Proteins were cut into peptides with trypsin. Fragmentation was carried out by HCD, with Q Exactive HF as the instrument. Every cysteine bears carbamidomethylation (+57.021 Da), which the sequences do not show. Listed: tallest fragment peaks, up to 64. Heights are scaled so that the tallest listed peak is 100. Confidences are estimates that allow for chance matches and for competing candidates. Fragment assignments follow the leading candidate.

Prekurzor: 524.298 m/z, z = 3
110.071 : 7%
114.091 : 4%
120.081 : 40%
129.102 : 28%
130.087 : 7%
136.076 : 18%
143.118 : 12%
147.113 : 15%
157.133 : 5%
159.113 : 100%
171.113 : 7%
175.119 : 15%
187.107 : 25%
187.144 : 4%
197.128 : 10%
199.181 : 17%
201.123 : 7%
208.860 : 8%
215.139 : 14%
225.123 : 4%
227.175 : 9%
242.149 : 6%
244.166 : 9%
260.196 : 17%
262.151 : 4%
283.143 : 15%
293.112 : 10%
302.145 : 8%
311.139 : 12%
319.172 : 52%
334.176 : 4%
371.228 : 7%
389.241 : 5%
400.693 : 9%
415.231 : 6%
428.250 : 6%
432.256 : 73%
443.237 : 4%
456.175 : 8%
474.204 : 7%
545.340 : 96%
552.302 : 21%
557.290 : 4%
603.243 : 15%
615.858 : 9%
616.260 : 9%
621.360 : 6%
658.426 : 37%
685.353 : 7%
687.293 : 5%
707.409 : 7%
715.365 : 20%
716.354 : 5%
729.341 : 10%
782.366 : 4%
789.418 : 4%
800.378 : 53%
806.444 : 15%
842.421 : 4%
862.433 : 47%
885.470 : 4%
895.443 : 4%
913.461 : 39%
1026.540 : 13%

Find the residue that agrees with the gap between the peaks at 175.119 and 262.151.
The residue mass of serine (S) is 87.032, which matches the gap of 87.032.

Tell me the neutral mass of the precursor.
1569.872 Da = 3 × (m/z − 1.00728).

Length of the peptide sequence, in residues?
15 residues long.

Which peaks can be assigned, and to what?
175.119 (y1), 262.151 (y2), 319.172 (y3), 432.256 (y4), 545.340 (y5), 658.426 (y6), 428.250 (b4), 557.290 (b5), 685.353 (b7), 800.378 (b8), 400.693 (b8^2), 913.461 (b9), 1026.540 (b10), 302.145 (y3-17), 415.231 (y4-17), 334.176 (b7-18^2), 782.366 (b8-18), 895.443 (b9-18), 157.133 (a2), 885.470 (a9), 143.118 (internal IG-28), 171.113 (internal IG), 199.181 (internal II-28), 227.175 (internal II), 371.228 (internal LIGS)

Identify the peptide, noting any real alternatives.
1. LAKDEGADIILIGSR - 99%

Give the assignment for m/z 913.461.
The signal at m/z 913.461 is annotated b9: the first 9 residues (LAKDEGADI), charge 1+.

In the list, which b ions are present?
b4, b5, b7, b8, b9 and b10.

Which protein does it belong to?
UspA domain-containing protein (pdam_00007095, A0A3M6T932, Pocillopora damicornis), residues 112 to 126 (shared; other genes: 1).

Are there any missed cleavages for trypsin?
1 missed, following K3.